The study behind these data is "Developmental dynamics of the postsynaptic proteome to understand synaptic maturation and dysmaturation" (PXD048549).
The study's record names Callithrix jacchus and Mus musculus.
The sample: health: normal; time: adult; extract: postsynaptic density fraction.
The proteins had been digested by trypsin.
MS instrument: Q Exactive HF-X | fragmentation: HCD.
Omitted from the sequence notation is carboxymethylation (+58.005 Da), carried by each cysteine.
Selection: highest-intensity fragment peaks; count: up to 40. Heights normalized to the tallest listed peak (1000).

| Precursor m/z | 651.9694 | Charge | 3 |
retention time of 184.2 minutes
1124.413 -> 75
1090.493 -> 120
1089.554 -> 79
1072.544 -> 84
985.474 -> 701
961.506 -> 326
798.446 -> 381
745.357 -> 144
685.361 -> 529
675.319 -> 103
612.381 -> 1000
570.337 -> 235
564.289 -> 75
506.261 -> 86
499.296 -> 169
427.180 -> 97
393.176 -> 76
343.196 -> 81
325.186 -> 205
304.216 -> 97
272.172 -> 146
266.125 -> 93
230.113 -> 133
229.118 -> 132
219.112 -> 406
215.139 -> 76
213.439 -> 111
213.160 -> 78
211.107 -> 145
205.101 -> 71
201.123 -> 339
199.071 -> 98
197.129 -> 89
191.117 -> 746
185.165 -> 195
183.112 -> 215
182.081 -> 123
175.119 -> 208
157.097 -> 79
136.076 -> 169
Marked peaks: 175.12: y1; 612.38: y5; 985.47: y8; 219.11: b2; 191.12: a2; 325.19: PQV internal; 136.08: imm. Y
Peptide: FATDGEGYKPCDPQVIR
Estimated confidence: fairly high, 90%
Modifications: only the fixed ones; Chemical formula: C85H128N22O29S; Monoisotopic mass: 1952.8938 Da; Share of listed intensity explained: 41%; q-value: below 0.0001; Residues the ladder does not order: F1-A2, T3-K9, P10-D12, P13-I16
Probably co-isolated: ITQYLDAGGIPR/2 at m/z 652.35, with 215.14: b2; 272.17: y2; 343.20: b3; 499.30: y5; 506.26: b4; 570.34: y6; 685.36: y7; 798.45: y8; 961.51: y9